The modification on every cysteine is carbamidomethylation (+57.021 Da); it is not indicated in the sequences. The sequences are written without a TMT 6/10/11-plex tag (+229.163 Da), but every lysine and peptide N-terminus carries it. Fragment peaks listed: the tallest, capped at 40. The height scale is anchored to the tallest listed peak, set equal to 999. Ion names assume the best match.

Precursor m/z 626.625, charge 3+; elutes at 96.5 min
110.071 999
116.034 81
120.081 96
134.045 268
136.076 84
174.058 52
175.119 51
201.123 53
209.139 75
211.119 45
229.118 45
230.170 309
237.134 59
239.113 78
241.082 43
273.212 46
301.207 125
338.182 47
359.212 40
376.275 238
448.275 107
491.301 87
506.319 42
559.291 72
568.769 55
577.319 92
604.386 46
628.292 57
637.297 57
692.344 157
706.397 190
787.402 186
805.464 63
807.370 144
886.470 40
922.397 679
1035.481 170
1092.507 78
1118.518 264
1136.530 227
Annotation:
Imm-H	110.071
b6+	922.397
intact tag	230.170
y1+	134.045
b8-H2O+	1118.518
b8+	1136.530
b7+	1035.481
b4+	692.344
b5+	807.370
b1+	301.207
b2+	448.275
Imm-F	120.081
b3+	577.319
y1-H2O+	116.034
internal TH	239.113
internal HV-CO	209.139
internal HV	237.134
b9++	637.297
b9-H2O++	628.292
internal DI-CO	201.123
internal THV	338.182
a1+	273.212
internal TH-CO	211.119
internal DI	229.118
Possible identities:
* AFEDDDITHVEGSVD, probability 99%
Elemental formula: C77[13C]4H121N18[15N]O32 | Calculated mass: 1876.8530 Da | Bonds covered: 10 of 14 | From protein: Obg-like ATPase 1 (OLA1, Q9NTK5) | Position in protein: 126-140 | Neutral mass: 1876.853 Da | Order not shown by the fragments: V10-V14

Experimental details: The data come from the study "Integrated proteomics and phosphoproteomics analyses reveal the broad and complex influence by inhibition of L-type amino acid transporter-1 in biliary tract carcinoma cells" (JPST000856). The sample is from Homo sapiens. Recorded for this sample: strain: HuCCT1; material: biliary tract cancer cells; extract: whole proteome. Peptides were generated by digestion with trypsin. Instrument for these spectra: Q Exactive.